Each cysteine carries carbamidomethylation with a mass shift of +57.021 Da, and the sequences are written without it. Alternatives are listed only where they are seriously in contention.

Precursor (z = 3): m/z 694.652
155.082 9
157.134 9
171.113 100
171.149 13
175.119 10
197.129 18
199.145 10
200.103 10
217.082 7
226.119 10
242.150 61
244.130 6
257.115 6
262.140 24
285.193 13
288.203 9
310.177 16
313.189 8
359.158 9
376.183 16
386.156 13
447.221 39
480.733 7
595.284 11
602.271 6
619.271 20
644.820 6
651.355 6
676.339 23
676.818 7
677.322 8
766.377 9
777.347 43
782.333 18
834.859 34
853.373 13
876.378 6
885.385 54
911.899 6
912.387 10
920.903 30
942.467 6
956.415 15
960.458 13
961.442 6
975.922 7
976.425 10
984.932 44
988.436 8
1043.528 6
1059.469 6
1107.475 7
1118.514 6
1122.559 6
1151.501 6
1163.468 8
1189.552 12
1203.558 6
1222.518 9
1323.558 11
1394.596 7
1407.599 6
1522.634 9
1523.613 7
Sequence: LGAATDSDNDRIAYGDANDK (confidence 99%)
PTMs: none
Elemental formula: C84H132N26O36
Protein: 30K protein 8 (100146102, H9J4M4)
Protein's organism: Bombyx mori
Observed mass: 2080.934 Da
Ions assigned:
155.082 9 ?
157.134 9 ?
171.113 100 b2
171.149 13 ?
175.119 10 ?
197.129 18 ?
199.145 10 ?
200.103 10 internal GAA
217.082 7 internal TD
226.119 10 ?
242.150 61 b3
244.130 6 y2-H2O
257.115 6 ?
262.140 24 y2
285.193 13 a4
288.203 9 ?
310.177 16 ?
313.189 8 b4
359.158 9 y3-NH3
376.183 16 y3
386.156 13 ?
447.221 39 y4
480.733 7 ?
595.284 11 ?
602.271 6 ?
619.271 20 y6
644.820 6 ?
651.355 6 ?
676.339 23 ?
676.818 7 ?
677.322 8 ?
766.377 9 ?
777.347 43 y14++
782.333 18 y7
834.859 34 y15++
853.373 13 y8
876.378 6 y16-H2O++
885.385 54 y16++
911.899 6 y17-H2O++
912.387 10 y17-NH3++
920.903 30 y17++
942.467 6 ?
956.415 15 y18++
960.458 13 ?
961.442 6 ?
975.922 7 y19-H2O++
976.425 10 y19-NH3++
984.932 44 y19++
988.436 8 ?
1043.528 6 ?
1059.469 6 ?
1107.475 7 ?
1118.514 6 ?
1122.559 6 y10
1151.501 6 ?
1163.468 8 ?
1189.552 12 ?
1203.558 6 ?
1222.518 9 ?
1323.558 11 ?
1394.596 7 ?
1407.599 6 ?
1522.634 9 ?
1523.613 7 ?

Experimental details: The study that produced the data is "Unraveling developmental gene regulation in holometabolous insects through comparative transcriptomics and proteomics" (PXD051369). Sample from Bombyx mori. Sample details: material: whole animal; time: egg, freshly laid (white); stage: egg. Proteins were subjected to digestion with trypsin. Instrument: Orbitrap Exploris 480 (fragmentation by HCD).